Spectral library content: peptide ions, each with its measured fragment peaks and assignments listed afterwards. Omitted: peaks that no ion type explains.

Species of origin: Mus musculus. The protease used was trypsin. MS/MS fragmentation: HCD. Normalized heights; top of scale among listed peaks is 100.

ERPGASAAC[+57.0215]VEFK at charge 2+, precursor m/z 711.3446
102.055 9 (a1)
120.081 51 (imm. F)
127.087 6 (internal PG-CO)
129.102 50 (y1-H2O)
130.086 29 (y1-NH3)
133.043 14 (imm. C(cam))
147.113 56 (y1)
155.081 8 (internal PG)
226.119 7 (internal PGA)
229.118 5 (internal VE)
269.124 34 (b2-NH3)
276.170 15 (y2-H2O)
286.151 28 (b2)
294.181 100 (y2)
370.688 8 (b8++)
389.149 6 (internal C[+57.0215]VE)
405.212 19 (y3-H2O)
423.223 15 (y3)
450.703 17 (b9++)
500.238 6 (b10++)
511.257 13 (b5)
522.291 6 (y4)
564.758 7 (b11++)
568.775 9 (y11++)
637.815 14 (y12-H2O++)
646.827 24 (y12++)
669.332 10 (b7)
682.322 5 (y5)
702.340 27 (p-H2O++)
740.368 24 (b8)
753.358 5 (y6)
872.404 6 (a9)
900.398 31 (b9)
971.472 25 (a10)
999.469 28 (b10)
1100.515 23 (a11)
1110.501 6 (b11-H2O)
1128.510 87 (b11)
1136.540 22 (y11)
1247.585 10 (a12)
1275.578 11 (b12)
Conf.: secure, 99%

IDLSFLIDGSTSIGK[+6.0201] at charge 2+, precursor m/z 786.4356
120.081 34 (imm. F)
135.122 14 (y1-H2O)
153.133 5 (y1)
201.123 48 (a2)
207.113 14 (internal SF-CO)
210.154 48 (y2)
229.118 100 (b2)
233.164 15 (internal FL-CO)
235.107 23 (internal SF)
261.159 13 (internal FL)
298.139 31 (internal DLS-H2O)
316.150 24 (internal DLS)
323.238 20 (y3)
330.180 38 (internal LSF-H2O)
342.201 27 (b3)
348.191 31 (internal LSF)
410.270 33 (y4)
411.223 22 (b4-H2O)
429.234 10 (b4)
461.275 14 (internal LSFL)
463.218 22 (internal DLSF)
489.270 5 (internal FLID)
511.318 25 (y5)
548.307 15 (a5)
558.291 23 (b5-H2O)
576.302 33 (b5)
598.349 15 (y6)
655.370 60 (y7)
671.376 6 (b6-H2O)
689.383 14 (b6)
770.397 99 (y8)
883.481 96 (y9)
996.565 74 (y10)
1143.634 45 (y11)
1230.668 33 (y12)
Conf.: secure, 99%